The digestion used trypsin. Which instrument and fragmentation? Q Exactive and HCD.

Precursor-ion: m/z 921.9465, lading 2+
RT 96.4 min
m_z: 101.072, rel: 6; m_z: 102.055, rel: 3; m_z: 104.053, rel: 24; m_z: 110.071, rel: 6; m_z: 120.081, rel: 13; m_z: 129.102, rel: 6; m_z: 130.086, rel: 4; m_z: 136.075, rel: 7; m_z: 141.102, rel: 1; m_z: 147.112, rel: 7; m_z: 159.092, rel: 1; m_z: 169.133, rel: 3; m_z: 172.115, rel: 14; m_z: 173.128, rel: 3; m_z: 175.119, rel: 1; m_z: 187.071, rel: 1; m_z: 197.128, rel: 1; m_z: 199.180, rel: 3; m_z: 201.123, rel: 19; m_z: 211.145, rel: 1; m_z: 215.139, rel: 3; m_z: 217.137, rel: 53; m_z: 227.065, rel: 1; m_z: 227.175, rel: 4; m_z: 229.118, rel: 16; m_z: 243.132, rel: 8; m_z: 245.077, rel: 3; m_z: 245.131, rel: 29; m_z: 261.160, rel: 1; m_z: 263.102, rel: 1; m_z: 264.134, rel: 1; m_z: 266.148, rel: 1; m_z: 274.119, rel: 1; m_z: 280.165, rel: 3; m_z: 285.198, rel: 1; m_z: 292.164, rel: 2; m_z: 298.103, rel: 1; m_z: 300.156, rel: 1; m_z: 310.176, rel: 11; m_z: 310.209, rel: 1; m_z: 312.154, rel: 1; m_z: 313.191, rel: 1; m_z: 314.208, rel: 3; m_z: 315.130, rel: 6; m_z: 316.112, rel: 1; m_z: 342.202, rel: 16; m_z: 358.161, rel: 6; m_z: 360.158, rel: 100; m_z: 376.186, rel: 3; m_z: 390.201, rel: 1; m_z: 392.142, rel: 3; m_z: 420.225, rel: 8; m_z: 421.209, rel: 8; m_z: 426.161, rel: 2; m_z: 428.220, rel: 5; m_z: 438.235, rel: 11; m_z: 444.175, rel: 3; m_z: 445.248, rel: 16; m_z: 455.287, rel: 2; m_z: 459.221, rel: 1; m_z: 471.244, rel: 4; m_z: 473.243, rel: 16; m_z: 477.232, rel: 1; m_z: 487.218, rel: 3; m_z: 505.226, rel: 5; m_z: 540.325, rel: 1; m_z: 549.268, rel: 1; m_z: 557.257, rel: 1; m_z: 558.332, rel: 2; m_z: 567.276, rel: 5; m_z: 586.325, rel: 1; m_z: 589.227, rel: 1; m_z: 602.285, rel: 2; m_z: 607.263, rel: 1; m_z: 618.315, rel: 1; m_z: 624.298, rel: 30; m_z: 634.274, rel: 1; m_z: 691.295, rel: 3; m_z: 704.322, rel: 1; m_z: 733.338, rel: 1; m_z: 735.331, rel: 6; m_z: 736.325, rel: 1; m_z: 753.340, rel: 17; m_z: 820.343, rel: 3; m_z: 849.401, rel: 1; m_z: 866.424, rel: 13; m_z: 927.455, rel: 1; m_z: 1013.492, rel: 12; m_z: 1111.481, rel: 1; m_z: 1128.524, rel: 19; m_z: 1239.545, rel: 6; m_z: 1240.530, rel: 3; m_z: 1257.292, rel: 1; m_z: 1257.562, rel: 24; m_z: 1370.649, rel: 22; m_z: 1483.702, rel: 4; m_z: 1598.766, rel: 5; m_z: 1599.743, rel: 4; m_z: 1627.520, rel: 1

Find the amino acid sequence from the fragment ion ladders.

Precursor m/z 921.9465 at 2+ works out to 1841.878 Da neutral mass.

y series from the C-terminal end, starting value H2O + H+ (19.018):
y1 147.112: +128.094 = K
y2 310.176: +163.064 = Y
y3 438.235: +128.059 = Q
y4 567.276: +129.041 = E
y5 624.298: +57.022 = G
y6 753.340: +129.042 = E
y7 866.424: +113.084 = L/I
y8 1013.492: +147.068 = F
y9 1128.524: +115.032 = D
y10 1257.562: +129.038 = E
y11 1370.649: +113.087 = L/I
y13 1598.766: +228.117 = a gap (could be D + L/I, or E + V, in either order)
Last y ion to MH+: 244.12 = a gap (could be F + P, or L/I + M, in either order)

b series, reading in from the N-terminus, initial value a proton (1.007):
b2 245.131: +244.124 = a gap (could be F + P, or L/I + M, in either order)
b3 360.158: +115.027 = D
b4 473.243: +113.085 = L/I
b5 586.325: +113.082 = L/I

Sequence with mass gaps: [244.124 Da]DLLEDFLEGEQYK. Read L as L or I.

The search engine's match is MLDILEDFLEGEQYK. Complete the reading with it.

244.124 Da is ML, whose residues add up to 244.125.
Its calculated mass is 1841.876 Da, and the precursor gives 1841.878.

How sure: 99%
Labelled peaks: imm(Q) at 101.072, imm(E) at 102.055, imm(M) at 104.053, imm(F) at 120.081, y1-H2O at 129.102, y1-NH3 at 130.086, imm(Y) at 136.075, y1 at 147.112, int(EG) at 187.071, int(IL-CO) at 199.180, int(LD-CO) at 201.123, int(LE-CO) at 215.139, a2 at 217.137, int(ED-H2O) at 227.065, int(IL) at 227.175, int(LD) at 229.118, int(LE) at 243.132, int(ED) at 245.077, b2 at 245.131, int(FL) at 261.160, int(DF) at 263.102, y2-H2O at 292.164, int(EGE-H2O) at 298.103, int(LEG) at 300.156, y2 at 310.176, int(GEQ) at 315.130, int(EGE) at 316.112, int(LDI) at 342.202, int(LED) at 358.161, b3 at 360.158, int(DFL) at 376.186, int(FLE) at 390.201, int(EDF) at 392.142, y3-H2O at 420.225, y3-NH3 at 421.209, y3 at 438.235, int(EGEQ) at 444.175, a4 at 445.248, int(LDIL) at 455.287, int(DILE) at 471.244, b4 at 473.243, int(LEDF) at 505.226, y4-H2O at 549.268, a5 at 558.332, y4 at 567.276, b5 at 586.325, y5 at 624.298, y6-H2O at 735.331, y6 at 753.340, y7-NH3 at 849.401, y7 at 866.424, y8 at 1013.492, y9 at 1128.524, y10-H2O at 1239.545, y10-NH3 at 1240.530, y10 at 1257.562, y11 at 1370.649, y13 at 1598.766